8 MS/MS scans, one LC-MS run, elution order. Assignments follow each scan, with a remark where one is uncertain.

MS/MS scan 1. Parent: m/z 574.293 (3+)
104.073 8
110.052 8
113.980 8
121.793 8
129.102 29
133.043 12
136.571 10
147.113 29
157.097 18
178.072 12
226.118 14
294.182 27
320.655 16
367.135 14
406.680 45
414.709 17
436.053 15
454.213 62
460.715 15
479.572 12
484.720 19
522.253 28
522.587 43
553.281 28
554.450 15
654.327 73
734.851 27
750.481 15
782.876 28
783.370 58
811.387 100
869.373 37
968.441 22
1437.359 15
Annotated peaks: -
ID: no confident match

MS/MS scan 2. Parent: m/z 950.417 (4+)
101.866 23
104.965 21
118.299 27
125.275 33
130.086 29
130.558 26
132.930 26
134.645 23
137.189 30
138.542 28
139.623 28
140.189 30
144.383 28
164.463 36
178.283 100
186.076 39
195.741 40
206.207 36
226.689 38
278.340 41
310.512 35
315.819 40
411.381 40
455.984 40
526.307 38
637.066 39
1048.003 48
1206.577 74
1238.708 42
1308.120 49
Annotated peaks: -
ID: unidentified

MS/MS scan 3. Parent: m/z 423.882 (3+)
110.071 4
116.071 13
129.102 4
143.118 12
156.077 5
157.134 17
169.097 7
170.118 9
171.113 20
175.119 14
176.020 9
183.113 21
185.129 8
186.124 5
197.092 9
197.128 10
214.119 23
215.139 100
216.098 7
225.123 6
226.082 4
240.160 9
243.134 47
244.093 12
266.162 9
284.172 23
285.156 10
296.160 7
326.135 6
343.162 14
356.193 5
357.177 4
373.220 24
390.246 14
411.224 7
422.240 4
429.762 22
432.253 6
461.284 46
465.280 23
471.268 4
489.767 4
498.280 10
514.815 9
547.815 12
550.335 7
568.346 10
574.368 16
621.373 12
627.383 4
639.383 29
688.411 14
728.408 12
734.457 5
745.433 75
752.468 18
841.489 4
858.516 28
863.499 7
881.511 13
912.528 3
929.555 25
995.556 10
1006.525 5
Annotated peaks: -
ID: none found

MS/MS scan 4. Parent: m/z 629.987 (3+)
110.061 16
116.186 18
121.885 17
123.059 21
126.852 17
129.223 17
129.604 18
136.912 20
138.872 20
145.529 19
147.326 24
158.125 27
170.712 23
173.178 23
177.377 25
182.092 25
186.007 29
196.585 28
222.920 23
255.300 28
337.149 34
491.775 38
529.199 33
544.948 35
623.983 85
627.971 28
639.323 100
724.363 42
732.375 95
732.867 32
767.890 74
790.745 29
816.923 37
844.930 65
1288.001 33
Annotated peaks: -
ID: no peptide assigned

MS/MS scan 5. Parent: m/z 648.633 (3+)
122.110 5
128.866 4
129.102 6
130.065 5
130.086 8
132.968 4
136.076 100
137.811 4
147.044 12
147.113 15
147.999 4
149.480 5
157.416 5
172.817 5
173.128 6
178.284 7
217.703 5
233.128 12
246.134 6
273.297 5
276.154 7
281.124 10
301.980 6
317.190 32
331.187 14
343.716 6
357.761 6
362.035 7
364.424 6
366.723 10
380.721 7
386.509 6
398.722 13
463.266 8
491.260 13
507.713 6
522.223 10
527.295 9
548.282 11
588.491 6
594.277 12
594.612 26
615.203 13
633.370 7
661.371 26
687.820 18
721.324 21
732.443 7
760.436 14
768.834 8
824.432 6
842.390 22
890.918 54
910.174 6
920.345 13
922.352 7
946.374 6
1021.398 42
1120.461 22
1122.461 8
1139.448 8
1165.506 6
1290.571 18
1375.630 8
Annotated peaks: -
ID: unassigned

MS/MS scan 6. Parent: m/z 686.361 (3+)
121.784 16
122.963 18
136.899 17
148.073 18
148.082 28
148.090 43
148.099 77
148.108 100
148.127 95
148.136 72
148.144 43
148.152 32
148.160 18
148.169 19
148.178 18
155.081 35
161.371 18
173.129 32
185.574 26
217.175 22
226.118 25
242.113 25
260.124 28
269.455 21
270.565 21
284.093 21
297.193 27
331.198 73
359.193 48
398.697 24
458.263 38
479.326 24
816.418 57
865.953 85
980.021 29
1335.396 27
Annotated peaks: -
ID: no confident match

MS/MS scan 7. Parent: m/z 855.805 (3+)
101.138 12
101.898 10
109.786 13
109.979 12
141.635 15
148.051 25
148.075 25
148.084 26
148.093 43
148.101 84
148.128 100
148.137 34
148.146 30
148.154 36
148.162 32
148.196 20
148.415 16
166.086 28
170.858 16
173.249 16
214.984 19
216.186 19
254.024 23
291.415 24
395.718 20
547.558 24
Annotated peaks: -
ID: unidentified

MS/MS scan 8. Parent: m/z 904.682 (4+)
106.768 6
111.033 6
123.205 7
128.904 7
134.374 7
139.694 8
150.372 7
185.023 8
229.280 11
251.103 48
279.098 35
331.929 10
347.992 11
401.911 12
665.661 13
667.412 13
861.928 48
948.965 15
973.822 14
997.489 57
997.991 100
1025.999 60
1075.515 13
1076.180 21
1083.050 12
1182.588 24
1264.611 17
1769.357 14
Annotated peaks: -
ID: unknown

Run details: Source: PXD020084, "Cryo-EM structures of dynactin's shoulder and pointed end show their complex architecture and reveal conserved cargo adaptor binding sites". Sample: Homo sapiens. Structural study of the dynactin complex combining cryo-EM with crosslinking mass spectrometry to build models of the shoulder and pointed end. Purified dynactin was crosslinked with BS3, digested, and crosslinked peptides were enriched by strong cation exchange and size exclusion chromatography fractionation before LC-MS/MS; crosslinks support subunit assignment. Sample conditions: run type: fraction series; material: purified dynactin complex from brain; treatment: BS3 crosslinking; dose: 1.5 mM BS3; time: 2 hours crosslinking at 4 °C; extract: strong cation exchange crosslink enrichment; fraction: SCX fractions 16-17. Proteolysis: trypsin. Mass spectrometer: Orbitrap Fusion Lumos.